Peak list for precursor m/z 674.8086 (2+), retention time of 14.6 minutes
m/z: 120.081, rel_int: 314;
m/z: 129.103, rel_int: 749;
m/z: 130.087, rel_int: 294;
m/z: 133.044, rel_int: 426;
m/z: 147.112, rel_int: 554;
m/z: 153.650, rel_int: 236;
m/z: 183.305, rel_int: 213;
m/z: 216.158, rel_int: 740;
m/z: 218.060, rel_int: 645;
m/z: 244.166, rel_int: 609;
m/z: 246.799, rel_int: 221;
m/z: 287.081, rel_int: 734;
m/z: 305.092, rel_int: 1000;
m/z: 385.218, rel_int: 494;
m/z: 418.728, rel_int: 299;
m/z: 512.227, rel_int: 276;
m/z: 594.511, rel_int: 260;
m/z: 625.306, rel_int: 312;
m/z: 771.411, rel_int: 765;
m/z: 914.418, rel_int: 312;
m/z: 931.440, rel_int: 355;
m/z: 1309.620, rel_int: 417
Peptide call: C[Carbamidomethyl]GSIC[Carbamidomethyl]PNYHLK, 99%
Modified residues: carbamidomethylation on C1 and carbamidomethylation on C5
Elemental formula: C57H89N17O17S2
Theoretical neutral mass: 1347.6064 Da
Intensity explained: 63%
Cleavages seen: 5 of 10
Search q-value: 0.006
Organism: Anncaliia algerae
Measured neutral mass: 1347.603 Da
Residues the ladder does not order: C1-G2, P6-L10
Marked peaks: [(147.11, "y1"), (771.41, "y6"), (931.44, "y7"), (218.06, "b2"), (305.09, "b3"), (129.10, "y1-18"), (130.09, "y1-17"), (914.42, "y7-17"), (287.08, "b3-18"), (133.04, "a1"), (512.23, "internal PNYH"), (625.31, "internal PNYHL")]

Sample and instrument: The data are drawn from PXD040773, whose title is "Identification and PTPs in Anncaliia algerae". Derived from Anncaliia algerae. Sample details: material: purified polar tubes from germinated spores; extract: total extract: 2.5% SDS with 100 mM DTT. Digestion enzyme: trypsin. MS instrument: Q Exactive HF | fragmentation: HCD.